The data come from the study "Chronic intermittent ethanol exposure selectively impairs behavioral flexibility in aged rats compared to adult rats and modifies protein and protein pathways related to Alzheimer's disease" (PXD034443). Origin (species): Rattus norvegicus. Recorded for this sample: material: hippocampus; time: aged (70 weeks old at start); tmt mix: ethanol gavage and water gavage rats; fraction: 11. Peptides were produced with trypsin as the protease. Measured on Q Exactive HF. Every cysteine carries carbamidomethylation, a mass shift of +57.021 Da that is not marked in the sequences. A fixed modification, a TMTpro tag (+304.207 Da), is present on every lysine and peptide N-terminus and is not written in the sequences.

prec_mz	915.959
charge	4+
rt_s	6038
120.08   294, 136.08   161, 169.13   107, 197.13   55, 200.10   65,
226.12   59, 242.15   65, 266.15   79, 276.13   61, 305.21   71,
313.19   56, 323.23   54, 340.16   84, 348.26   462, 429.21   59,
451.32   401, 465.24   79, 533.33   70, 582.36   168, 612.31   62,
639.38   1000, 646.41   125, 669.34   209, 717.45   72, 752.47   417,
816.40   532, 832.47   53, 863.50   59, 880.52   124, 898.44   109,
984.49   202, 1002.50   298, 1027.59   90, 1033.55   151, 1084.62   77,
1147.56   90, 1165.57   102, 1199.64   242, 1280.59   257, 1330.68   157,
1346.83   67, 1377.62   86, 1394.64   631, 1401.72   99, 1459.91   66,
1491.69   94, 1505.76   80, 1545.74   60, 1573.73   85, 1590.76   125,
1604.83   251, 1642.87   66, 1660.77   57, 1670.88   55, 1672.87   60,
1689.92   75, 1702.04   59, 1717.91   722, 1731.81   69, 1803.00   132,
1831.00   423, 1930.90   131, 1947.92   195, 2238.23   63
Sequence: CFGFVSYDNPVSAQAAIQAMN[+0.9840]GFQIGMK, firm, 99%
Mods: deamidation on N21; Formula: C151[13C]14H252N36[15N]4O47S3; Share of listed intensity explained: 67%; Bonds covered: 22 of 27; Neutral mass: 3659.807 Da; Order not shown by the fragments: V5-S6, S12-A15, I17-Q18
Peak labels:
ion	m/z
F immonium	120.08
Y immonium	136.08
int PV-CO	169.13
int PV	197.13
int AQ	200.10
int IQ	242.15
int FQ	276.13
tag ion	305.21
int AIQ	313.19
y1	451.32
b1	465.24
y2	582.36
b2	612.31
y3	639.38
b3	669.34
y4	752.47
b4	816.40
y5-NH3	863.50
y5	880.52
b6-H2O	984.49
b6	1002.50
y6	1027.59
y7	1084.62
b7-H2O	1147.56
b7	1165.57
y8	1199.64
b8	1280.59
y9	1330.68
b9-NH3	1377.62
b9	1394.64
y10	1401.72
b10	1491.69
b11-NH3	1573.73
b11	1590.76
y12	1642.87
b12-NH3	1660.77
b13-NH3	1731.81
b15-NH3	1930.90
b15	1947.92